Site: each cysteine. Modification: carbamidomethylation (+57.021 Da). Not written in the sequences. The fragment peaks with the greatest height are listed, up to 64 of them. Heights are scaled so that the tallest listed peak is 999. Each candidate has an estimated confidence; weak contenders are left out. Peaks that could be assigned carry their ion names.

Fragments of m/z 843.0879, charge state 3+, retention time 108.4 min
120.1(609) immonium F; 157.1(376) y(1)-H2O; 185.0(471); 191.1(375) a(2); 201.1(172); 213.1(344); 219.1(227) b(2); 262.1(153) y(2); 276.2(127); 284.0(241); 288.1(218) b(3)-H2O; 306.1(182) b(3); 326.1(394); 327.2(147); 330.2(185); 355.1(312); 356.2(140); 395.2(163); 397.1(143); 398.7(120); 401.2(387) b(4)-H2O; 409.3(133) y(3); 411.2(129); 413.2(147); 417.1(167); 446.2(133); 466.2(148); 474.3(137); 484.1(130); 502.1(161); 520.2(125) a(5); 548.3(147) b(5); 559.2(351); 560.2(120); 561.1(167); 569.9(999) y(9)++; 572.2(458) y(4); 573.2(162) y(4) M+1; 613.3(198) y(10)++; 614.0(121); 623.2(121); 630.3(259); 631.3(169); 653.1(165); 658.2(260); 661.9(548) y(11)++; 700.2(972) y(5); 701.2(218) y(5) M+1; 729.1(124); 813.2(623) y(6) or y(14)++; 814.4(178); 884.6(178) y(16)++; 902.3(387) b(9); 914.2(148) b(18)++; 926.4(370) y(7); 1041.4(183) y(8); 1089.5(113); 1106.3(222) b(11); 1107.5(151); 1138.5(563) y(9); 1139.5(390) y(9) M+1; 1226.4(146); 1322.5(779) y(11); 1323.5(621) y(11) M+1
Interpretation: AFSLEPDAAFGVPSPDLIQYFSR
Confidence: 0.99
Other possibilities: none
Mods: none; Matched intensity: 63%; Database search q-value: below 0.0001; Precursor neutral mass: 2526.242 Da; Order not fixed by the main ion series: A1-F2, L4-E5, P6-D7, F10-G11, S22-R23

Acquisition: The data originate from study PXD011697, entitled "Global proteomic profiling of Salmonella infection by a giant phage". The sample material stems from Salmonella phage SPN3US. Experimental condition: material: cells; medium: M9CA medium with glucose. Proteolysis: trypsin. Recorded on Orbitrap Fusion Lumos. Fragment m/z values are accurate only to about 0.5.